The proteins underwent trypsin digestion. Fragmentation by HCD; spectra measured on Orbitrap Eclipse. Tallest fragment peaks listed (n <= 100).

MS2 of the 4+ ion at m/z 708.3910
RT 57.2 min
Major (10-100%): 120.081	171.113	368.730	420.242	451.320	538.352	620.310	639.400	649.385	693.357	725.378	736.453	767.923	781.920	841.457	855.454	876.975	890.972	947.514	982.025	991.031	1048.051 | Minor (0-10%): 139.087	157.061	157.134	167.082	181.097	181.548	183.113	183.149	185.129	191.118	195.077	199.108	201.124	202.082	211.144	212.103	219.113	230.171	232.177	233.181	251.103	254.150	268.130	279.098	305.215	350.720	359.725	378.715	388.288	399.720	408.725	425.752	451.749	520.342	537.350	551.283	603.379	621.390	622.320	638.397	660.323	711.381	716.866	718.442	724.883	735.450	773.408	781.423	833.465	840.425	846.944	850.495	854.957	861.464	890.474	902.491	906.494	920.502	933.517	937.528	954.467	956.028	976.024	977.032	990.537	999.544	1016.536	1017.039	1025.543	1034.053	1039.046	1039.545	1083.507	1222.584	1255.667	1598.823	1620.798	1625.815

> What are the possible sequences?
1. (tmtpro)-DMAAFNERPIIFALSNPTSK(tmtpro)	99%

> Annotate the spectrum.
mz,ion
120.081,immonium F
157.134,internal-AL-CO
171.113,internal-PT-CO
181.097,internal-PT-H2O
183.113,internal-LS-H2O
183.149,internal-PI-CO
185.129,internal-AL
191.118,internal-AF-CO
199.108,internal-PT
201.124,internal-LS
202.082,internal-SN
211.144,internal-PI
212.103,internal-NP
219.113,internal-AF
305.215,whole tag
359.725,y(4)-H2O^2
368.730,y(4)^2
420.242,b(1)
425.752,y(5)^2
451.320,y(1)
520.342,y(2)-H2O
538.352,y(2)
551.283,b(2)
620.310,b(8)^2
621.390,y(3)-H2O
622.320,b(3)
639.400,y(3)
660.323,b(9)-NH3^2
693.357,b(4)
716.866,b(10)-NH3^2
718.442,y(4)-H2O
725.378,b(10)^2
736.453,y(4)
773.408,b(11)-NH3^2
781.920,b(11)^2
833.465,y(5)-NH3
840.425,b(5)
846.944,b(12)-NH3^2
850.495,y(5)
855.454,b(12)^2
890.972,b(13)^2
920.502,y(6)-NH3
937.528,y(6)
947.514,b(14)^2
954.467,b(6)
982.025,b(15)-H2O^2
991.031,b(15)^2
1039.046,b(16)-H2O^2
1039.545,b(16)-NH3^2
1048.051,b(16)^2
1083.507,b(7)
1222.584,b(8)-NH3

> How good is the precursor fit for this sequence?
The error is +0.2 ppm, given a calculated m/z of 708.3909.